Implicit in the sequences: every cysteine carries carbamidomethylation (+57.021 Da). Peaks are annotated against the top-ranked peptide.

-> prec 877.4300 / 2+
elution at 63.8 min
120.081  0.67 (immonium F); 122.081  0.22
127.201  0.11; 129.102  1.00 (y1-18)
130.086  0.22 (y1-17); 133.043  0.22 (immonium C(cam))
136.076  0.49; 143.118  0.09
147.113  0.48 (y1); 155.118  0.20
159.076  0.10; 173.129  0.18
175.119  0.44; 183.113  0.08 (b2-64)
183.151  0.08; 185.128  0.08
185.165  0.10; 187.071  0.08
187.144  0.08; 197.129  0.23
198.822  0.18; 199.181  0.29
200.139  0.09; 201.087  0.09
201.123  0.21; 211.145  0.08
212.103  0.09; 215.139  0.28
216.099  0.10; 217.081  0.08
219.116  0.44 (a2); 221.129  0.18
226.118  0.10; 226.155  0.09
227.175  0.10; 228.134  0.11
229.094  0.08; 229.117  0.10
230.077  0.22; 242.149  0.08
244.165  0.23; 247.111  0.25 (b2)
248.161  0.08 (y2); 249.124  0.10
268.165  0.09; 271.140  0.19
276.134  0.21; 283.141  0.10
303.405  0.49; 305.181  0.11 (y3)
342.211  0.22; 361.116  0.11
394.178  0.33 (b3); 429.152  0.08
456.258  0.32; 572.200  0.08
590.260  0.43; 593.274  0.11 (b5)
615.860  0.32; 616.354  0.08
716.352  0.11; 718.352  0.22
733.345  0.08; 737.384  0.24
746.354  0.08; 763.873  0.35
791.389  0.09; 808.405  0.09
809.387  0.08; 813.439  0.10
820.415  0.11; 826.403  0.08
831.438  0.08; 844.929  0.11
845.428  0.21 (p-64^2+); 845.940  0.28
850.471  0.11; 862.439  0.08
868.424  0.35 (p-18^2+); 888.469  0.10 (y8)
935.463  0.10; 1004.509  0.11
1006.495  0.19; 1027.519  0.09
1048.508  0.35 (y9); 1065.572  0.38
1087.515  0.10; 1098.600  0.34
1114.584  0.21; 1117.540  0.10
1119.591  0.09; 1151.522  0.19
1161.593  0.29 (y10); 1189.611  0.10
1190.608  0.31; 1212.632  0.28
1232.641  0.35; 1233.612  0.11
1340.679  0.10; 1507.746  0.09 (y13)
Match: M(+15.99)VFQAICDQNLLGTK
Probability: 0.90
Alternatives: n/a
Mods: oxidation on M1; Chemical formula: C75H124N20O24S2; Calculated mass: 1752.8539 Da; Error: -4.8 ppm; Intensity explained: 28%; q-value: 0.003

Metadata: Digestion was done with trypsin. Spectra were acquired by HCD fragmentation.